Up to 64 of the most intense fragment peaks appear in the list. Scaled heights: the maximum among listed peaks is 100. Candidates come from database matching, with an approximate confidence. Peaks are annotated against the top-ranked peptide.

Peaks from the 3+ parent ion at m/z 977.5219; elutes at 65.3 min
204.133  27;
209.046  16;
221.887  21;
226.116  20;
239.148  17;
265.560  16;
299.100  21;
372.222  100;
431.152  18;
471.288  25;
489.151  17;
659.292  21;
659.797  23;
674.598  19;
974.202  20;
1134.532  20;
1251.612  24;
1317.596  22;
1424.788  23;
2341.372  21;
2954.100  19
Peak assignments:
y2	204.133
internal PAG	226.116
y4	372.222
b3	431.152
y5	471.288
y14	1424.788
Putative IDs:
1) WEDIKQEHAIQKPVTLSVIEDVPAGK (0.60)
2) anything else (0.40)
Observed mass: 2929.544 Da

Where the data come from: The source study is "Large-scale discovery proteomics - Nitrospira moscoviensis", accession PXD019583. Species of origin: Nitrospira moscoviensis. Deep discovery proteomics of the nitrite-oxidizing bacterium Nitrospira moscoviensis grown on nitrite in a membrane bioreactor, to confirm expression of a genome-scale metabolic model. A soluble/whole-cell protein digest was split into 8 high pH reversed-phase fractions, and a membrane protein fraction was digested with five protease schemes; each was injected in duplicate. Sample conditions: run type: fraction series; strain: M-1; genome: NZ_CP011801.1; material: cells; medium: NOB mineral salts medium with nitrite; setting: membrane bioreactor, steady state; extract: soluble protein fraction, high pH reversed-phase fractionated; fraction: high pH fraction 5. Digestion enzyme: trypsin. Acquisition instrument: Q Exactive.